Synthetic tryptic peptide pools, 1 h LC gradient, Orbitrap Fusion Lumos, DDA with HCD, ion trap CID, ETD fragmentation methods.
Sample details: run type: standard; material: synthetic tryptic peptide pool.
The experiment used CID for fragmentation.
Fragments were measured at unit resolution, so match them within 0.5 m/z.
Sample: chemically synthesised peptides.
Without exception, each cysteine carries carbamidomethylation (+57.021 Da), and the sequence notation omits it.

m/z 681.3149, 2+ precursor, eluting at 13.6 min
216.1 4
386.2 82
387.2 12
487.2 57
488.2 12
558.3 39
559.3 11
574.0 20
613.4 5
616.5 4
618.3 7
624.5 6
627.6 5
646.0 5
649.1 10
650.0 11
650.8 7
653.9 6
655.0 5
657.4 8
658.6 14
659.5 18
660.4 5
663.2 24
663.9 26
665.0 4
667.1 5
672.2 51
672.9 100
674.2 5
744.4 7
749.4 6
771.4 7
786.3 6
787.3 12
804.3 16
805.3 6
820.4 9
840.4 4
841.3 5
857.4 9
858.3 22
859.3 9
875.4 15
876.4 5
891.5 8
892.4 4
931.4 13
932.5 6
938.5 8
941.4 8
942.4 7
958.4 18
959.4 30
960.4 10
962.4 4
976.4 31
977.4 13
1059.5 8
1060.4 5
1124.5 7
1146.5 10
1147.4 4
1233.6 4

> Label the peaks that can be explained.
386.2 = y3, 487.2 = y4, 558.3 = y5, 657.4 = y6, 771.4 = y7, 931.4 = y8, 1059.5 = y9, 1146.5 = y10, 574.0 = y10++, 624.5 = y11++, 216.1 = b2, 804.3 = b7, 875.4 = b8, 976.4 = b9, 786.3 = b7-H2O, 787.3 = b7-NH3, 857.4 = b8-H2O, 858.3 = b8-NH3, 958.4 = b9-H2O, 959.4 = b9-NH3, 672.2 = parent-H2O++, 387.2 = y3 isotope, 488.2 = y4 isotope, 559.3 = y5 isotope, 805.3 = b7 isotope, 859.3 = b8-NH3 isotope, 876.4 = b8 isotope, 932.5 = y8 isotope, 960.4 = b9-NH3 isotope, 977.4 = b9 isotope, 1060.4 = y9 isotope, 1147.4 = y10 isotope

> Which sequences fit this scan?
NTSQCNVATPNR, 0.99

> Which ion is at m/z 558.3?
Ion y5 is the peak at m/z 558.3: the last 5 residues (ATPNR), charge 1+.

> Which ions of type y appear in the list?
y3, y4, y5, y6, y7, y8, y9, y10 and y11.